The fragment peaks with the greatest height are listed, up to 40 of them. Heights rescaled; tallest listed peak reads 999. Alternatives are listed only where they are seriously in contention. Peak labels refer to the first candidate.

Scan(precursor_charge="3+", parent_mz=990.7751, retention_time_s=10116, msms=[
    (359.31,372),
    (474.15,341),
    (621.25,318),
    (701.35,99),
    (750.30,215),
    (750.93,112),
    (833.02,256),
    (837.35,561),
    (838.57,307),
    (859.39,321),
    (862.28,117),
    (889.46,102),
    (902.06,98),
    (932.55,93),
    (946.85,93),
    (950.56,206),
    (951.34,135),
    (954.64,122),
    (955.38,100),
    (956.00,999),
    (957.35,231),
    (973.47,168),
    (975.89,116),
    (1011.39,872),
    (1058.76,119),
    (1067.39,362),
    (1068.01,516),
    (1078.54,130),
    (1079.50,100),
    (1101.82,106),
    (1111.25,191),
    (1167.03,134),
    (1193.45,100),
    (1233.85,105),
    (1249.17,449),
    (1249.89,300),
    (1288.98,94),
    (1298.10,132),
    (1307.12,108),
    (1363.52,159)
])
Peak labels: y3+ at 359.31; y4+ at 474.15; y5+ at 621.25; b4+ at 701.35; y6+ at 750.30; b13++ at 833.02; y7+ at 837.35; b6+ at 859.39; b14++ at 889.46; b15++ at 946.85; y8+ at 950.56; b8-H2O+ at 955.38; b8+ at 973.47; b16++ at 975.89; b17++ at 1011.39; b18++ at 1067.39; y10+ at 1078.54; y10+ isotope at 1079.50; b19++ at 1111.25; y11+ or y22++ at 1193.45; b21++ at 1249.17; b11+ at 1363.52
ID: (+229.16)-IWGDGTGGDDC(+57.02)WDLDGALSEFDPSR
Reliability: 99%
Modified residues: a TMT 6/10/11-plex tag on the N-terminus and carbamidomethylation on C11 | Formula: C125[13C]4H185N32[15N]O46S | Matched intensity: 60% | Bonds covered: 14 of 24 | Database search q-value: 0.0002 | Species: Paratrimastix pyriformis | Neutral mass: 2969.303 Da | Residues the ladder does not order: I1-D4, G5-T6, D9-C11, W12-D13, P23-R25

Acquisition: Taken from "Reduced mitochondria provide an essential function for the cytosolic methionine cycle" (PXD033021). Taxon: Paratrimastix pyriformis. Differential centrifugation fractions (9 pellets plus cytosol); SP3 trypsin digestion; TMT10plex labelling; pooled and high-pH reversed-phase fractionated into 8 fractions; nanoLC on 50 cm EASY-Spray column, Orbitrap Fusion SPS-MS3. The proteins underwent trypsin digestion. Data were collected with CID fragmentation on Orbitrap Fusion. The fragment scans are low resolution (about ±0.5 m/z).